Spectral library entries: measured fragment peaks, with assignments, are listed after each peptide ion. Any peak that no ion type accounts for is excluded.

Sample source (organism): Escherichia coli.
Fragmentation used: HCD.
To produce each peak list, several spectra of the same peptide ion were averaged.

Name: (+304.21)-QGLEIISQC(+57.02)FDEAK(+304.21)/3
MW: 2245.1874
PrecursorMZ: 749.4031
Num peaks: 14
101.072 24 Imm-Q
102.056 21 Imm-E
133.044 30 Imm-C(cam)
305.211 36 tag ion
433.269 34 b1
451.317 97 y1
490.291 26 b2
522.355 56 y2
603.376 21 b3
732.420 100 b4
766.429 33 y4
845.505 80 b5
913.493 19 y5
958.590 29 b6
Assignment confidence: 99%

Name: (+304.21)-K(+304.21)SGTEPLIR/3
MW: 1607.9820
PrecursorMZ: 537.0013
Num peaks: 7
175.119 100 y1
305.210 39 tag ion
369.258 43 b1++
498.341 68 y4
556.330 49 b5++
785.455 19 y7
872.486 49 y8
Assignment confidence: 99%

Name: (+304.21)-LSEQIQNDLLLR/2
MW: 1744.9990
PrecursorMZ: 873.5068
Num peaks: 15
175.120 89 y1
271.177 16 y2-NH3
305.211 45 tag ion
390.302 21 a1
418.296 100 b1
505.330 17 b2
514.375 83 y4
634.375 23 b3
762.432 35 b4
871.503 23 y7
984.590 17 y8
1112.652 23 y9
1232.653 23 b8
1241.693 20 y10
1328.726 98 y11
Assignment confidence: 99%